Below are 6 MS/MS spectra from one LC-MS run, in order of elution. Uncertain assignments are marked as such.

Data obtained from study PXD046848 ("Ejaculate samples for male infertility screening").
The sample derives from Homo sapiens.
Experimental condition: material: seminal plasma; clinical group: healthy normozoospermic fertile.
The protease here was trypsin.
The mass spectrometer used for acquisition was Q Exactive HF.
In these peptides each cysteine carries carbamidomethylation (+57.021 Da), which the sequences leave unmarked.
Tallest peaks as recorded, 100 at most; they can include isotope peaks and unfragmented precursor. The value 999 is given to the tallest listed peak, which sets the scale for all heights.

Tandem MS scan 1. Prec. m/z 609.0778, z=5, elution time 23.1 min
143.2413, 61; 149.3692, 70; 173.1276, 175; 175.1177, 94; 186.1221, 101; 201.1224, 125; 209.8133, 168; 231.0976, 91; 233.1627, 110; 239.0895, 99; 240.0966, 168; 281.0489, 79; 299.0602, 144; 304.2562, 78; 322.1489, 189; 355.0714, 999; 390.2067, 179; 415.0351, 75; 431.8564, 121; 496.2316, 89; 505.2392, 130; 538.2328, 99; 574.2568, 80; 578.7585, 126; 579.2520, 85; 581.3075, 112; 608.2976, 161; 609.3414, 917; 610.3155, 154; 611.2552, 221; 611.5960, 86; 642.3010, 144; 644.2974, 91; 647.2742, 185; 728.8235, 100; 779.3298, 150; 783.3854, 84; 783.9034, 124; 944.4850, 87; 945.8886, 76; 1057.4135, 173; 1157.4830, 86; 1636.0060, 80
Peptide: QQTESKGSFSIQYTYHVDANDHDQSR
Confidence: 0.90
Other possibilities: none in contention
Fragment matches: 175.1177 -> y1 | 240.0966 -> b2-NH3 | 390.2067 -> y3 | 431.8564 -> y11³⁺ | 505.2392 -> y4 | 574.2568 -> b5 | 578.7585 -> y10²⁺ | 642.3010 -> y5 | 647.2742 -> y11²⁺ | 728.8235 -> y12²⁺ | 779.3298 -> y13²⁺ | 1057.4135 -> y9

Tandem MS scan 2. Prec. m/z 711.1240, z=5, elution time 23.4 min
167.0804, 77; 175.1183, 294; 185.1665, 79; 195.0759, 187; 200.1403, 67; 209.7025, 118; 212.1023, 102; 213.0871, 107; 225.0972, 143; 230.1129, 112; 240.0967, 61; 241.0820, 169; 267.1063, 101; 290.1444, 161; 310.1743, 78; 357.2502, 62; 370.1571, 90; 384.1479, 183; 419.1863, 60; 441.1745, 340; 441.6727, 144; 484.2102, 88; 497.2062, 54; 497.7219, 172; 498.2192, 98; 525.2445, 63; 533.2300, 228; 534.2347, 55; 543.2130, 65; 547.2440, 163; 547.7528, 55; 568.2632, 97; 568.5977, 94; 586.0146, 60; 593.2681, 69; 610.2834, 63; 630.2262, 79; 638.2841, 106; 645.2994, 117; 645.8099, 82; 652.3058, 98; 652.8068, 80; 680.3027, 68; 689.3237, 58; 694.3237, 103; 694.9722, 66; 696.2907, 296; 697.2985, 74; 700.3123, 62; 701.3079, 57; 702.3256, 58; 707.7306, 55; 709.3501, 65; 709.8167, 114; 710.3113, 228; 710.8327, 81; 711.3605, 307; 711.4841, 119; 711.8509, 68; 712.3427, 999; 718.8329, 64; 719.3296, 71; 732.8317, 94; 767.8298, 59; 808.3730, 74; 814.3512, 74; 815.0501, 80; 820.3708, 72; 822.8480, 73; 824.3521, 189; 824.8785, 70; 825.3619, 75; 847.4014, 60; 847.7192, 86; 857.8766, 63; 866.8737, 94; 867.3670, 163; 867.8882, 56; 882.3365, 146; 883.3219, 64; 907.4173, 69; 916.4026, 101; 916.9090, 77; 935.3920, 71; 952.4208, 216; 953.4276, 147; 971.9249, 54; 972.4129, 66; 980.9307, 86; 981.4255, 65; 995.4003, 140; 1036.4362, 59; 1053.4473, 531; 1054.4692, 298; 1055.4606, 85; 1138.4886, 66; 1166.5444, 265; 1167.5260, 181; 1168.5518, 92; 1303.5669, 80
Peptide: QESSESHNIVITEHEVAQDDHLTQQYNEDR
Confidence: 0.99
Other possibilities: none in contention
Fragment matches: 175.1183 -> y1 | 225.0972 -> int(SH) | 230.1129 -> a2 | 240.0967 -> b2-H2O | 241.0820 -> b2-NH3 | 267.1063 -> int(EH) | 290.1444 -> y2 | 384.1479 -> b7-H2O²⁺ | 419.1863 -> y3 | 441.1745 -> b8-H2O²⁺ | 441.6727 -> b8-H2O²⁺+i | 497.7219 -> b9-H2O²⁺ | 498.2192 -> b9-H2O²⁺+i | 533.2300 -> y4 | 534.2347 -> y4+i | 547.2440 -> b10-H2O²⁺ | 630.2262 -> b6-H2O | 652.3058 -> y10²⁺ | 652.8068 -> y10²⁺+i | 696.2907 -> y5 | 697.2985 -> y5+i | 718.8329 -> b13-H2O²⁺ | 719.3296 -> b13-NH3²⁺ | 814.3512 -> y20³⁺ | 822.8480 -> y13-NH3²⁺ | 824.3521 -> y6 | 825.3619 -> y6+i | 847.4014 -> y21³⁺ | 857.8766 -> y14-H2O²⁺ | 866.8737 -> y14²⁺ | 907.4173 -> y15-H2O²⁺ | 916.4026 -> y15²⁺ | 916.9090 -> y15²⁺+i | 935.3920 -> y7-NH3 | 952.4208 -> y7 | 953.4276 -> y7+i | 971.9249 -> y16-H2O²⁺ | 972.4129 -> y16-NH3²⁺ | 980.9307 -> y16²⁺ | 981.4255 -> y16²⁺+i | 995.4003 -> b9-NH3 | 1036.4362 -> y8-NH3 | 1053.4473 -> y8 | 1166.5444 -> y9

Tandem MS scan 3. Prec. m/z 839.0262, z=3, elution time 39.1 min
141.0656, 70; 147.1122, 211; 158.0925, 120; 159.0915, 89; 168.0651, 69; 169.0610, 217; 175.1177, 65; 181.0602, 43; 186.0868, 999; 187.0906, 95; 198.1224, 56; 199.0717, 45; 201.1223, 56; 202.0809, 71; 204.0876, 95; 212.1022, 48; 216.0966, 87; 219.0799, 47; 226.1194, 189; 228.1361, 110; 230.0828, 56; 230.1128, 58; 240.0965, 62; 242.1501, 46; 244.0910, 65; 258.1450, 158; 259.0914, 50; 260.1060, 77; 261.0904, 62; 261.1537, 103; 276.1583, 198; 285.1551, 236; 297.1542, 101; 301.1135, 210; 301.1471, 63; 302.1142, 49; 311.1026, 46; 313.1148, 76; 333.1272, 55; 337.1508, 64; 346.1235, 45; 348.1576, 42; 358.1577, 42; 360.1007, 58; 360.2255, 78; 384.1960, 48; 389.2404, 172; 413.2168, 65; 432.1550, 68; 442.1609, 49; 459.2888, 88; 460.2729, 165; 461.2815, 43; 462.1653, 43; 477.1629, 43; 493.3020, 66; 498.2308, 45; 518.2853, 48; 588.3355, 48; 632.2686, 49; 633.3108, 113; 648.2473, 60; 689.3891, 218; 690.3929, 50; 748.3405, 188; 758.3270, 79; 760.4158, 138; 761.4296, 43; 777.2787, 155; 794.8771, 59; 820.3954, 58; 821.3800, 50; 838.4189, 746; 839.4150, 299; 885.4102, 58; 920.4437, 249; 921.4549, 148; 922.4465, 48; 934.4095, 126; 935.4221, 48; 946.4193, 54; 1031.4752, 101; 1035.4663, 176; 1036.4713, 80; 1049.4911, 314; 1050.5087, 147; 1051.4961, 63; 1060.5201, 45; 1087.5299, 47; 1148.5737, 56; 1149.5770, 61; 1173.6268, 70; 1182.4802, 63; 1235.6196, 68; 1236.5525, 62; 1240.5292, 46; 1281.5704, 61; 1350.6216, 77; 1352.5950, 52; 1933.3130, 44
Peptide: GQVQPQASNMEYM[+15.9949]TWDDELEK
Confidence: 0.50
Other possibilities: GQVQPQASNM[+15.9949]EYMTWDDELEK (confidence 0.45)
Fragment matches (first sequence): 147.1122 -> y1 | 158.0925 -> a2 | 159.0915 -> immonium W | 169.0610 -> b2-NH3 | 186.0868 -> b2 | 187.0906 -> b2+i | 258.1450 -> y2-H2O | 276.1583 -> y2 | 285.1551 -> b3 | 297.1542 -> int(PQA) | 389.2404 -> y3 | 413.2168 -> b4 | 462.1653 -> int(SNME) | 498.2308 -> int(PQASN) | 518.2853 -> y4 | 633.3108 -> y5 | 748.3405 -> y6 | 934.4095 -> y7 | 1035.4663 -> y8 | 1036.4713 -> y8+i | 1182.4802 -> y9 | 1281.5704 -> y10-CH4SO

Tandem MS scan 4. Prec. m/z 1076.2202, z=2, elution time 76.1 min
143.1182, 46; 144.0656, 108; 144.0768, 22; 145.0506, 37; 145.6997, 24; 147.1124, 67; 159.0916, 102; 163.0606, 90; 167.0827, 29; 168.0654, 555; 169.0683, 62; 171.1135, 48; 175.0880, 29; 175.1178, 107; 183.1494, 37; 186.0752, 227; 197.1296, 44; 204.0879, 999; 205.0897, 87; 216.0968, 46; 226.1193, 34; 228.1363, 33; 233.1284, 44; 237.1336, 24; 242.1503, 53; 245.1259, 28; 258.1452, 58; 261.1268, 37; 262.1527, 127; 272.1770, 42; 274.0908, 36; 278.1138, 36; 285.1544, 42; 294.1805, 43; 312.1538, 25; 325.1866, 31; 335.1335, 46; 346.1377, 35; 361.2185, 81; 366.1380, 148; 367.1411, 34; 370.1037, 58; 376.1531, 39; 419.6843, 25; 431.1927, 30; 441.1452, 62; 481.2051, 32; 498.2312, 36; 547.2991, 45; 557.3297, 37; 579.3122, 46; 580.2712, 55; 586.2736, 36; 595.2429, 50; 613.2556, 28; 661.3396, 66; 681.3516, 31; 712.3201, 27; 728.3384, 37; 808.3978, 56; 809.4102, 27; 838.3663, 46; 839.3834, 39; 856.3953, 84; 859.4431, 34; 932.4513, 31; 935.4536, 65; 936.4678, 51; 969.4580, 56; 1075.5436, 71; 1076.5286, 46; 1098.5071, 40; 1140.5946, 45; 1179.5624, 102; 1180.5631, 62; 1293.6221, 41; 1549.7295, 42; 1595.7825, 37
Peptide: unidentified

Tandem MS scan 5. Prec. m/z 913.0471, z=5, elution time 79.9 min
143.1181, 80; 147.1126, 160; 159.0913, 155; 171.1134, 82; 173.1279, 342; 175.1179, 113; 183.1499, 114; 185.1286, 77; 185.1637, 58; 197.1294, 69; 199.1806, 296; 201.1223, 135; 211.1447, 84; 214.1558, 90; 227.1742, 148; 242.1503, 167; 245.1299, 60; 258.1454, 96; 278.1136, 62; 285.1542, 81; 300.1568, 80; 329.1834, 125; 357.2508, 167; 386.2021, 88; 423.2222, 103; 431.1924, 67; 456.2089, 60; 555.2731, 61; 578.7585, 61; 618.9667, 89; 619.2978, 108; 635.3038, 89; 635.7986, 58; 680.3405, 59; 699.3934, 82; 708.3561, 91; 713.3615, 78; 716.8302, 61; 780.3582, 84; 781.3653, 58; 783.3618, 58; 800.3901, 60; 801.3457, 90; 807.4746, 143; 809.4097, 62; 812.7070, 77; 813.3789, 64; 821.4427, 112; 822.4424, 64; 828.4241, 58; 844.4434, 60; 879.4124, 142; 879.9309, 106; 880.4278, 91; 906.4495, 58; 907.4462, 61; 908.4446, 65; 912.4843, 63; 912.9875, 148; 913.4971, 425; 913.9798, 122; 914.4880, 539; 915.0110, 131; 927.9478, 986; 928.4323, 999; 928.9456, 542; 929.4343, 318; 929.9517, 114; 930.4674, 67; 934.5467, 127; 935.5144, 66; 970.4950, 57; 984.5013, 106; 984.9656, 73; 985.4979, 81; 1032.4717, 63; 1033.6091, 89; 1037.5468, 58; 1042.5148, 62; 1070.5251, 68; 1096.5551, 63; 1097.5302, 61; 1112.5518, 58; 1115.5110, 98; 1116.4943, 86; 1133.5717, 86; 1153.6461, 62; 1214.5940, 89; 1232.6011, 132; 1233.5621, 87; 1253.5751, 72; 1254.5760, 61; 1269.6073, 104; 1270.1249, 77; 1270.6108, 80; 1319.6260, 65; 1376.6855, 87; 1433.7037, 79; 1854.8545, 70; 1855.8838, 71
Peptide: LIMYSAHDTTVSGLQMALDVYNGLLPPYASCHLTELYFEK
Confidence: 0.90
Other possibilities: none in contention
Fragment matches: 147.1126 -> y1 | 199.1806 -> a2 | 227.1742 -> b2 | 258.1454 -> y2-H2O | 285.1542 -> int(NGL) | 300.1568 -> int(ALD) | 386.2021 -> int(SGLQ) | 423.2222 -> y3 | 618.9667 -> y15³⁺ | 619.2978 -> y15³⁺+i | 713.3615 -> y18³⁺ | 800.3901 -> b15-H2O²⁺ | 809.4097 -> b15²⁺ | 828.4241 -> y6 | 879.4124 -> y14²⁺ | 927.9478 -> y15²⁺ | 984.5013 -> y16²⁺ | 1032.4717 -> b9 | 1115.5110 -> b10-H2O | 1214.5940 -> b11-H2O | 1232.6011 -> b11 | 1319.6260 -> b12 | 1854.8545 -> y15

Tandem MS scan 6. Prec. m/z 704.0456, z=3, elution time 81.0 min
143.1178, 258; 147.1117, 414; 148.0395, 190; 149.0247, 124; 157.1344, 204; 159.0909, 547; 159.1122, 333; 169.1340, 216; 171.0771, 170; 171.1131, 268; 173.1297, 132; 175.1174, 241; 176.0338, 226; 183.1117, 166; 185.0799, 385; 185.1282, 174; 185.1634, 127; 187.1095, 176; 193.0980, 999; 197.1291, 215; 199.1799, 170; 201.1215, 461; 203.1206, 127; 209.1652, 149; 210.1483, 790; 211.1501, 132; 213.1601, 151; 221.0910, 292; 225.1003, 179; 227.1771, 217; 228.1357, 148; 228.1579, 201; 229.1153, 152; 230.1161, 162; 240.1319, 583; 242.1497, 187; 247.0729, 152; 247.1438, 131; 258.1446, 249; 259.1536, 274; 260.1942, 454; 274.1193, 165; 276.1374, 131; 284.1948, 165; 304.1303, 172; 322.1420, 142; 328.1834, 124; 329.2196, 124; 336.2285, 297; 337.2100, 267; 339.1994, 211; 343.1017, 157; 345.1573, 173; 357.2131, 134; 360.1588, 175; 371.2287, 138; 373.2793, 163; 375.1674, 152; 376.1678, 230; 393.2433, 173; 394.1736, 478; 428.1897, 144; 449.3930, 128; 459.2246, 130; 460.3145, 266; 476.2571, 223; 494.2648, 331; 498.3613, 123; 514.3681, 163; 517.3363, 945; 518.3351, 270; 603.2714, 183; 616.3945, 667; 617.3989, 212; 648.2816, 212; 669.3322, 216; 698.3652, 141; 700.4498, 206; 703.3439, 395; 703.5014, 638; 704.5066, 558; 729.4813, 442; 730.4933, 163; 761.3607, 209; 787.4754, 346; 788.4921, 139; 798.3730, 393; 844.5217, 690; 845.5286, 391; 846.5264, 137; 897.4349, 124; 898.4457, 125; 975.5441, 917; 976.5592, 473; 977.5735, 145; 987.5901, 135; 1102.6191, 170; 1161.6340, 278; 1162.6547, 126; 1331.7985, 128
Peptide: GYTSWAIGLSVMDLVGSILK
Confidence: 0.99
Other possibilities: none in contention
Fragment matches: 147.1117 -> y1 | 159.0909 -> immonium W | 193.0980 -> a2 | 221.0910 -> b2 | 240.1319 -> int(GLS-H2O) | 242.1497 -> int(AIG) | 258.1446 -> int(GLS) | 260.1942 -> y2 | 284.1948 -> int(IGL) | 304.1303 -> b3-H2O | 322.1420 -> b3 | 328.1834 -> int(DLV) | 357.2131 -> int(GLSV) | 360.1588 -> int(MDL) | 371.2287 -> int(IGLS) | 373.2793 -> y3 | 459.2246 -> int(VMDL) | 460.3145 -> y4 | 517.3363 -> y5 | 518.3351 -> y5+i | 616.3945 -> y6 | 617.3989 -> y6+i | 648.2816 -> b6-H2O | 698.3652 -> precursor-NH3³⁺ | 729.4813 -> y7 | 761.3607 -> b7-H2O | 844.5217 -> y8 | 845.5286 -> y8+i | 846.5264 -> y8+2i | 975.5441 -> y9 | 1161.6340 -> y11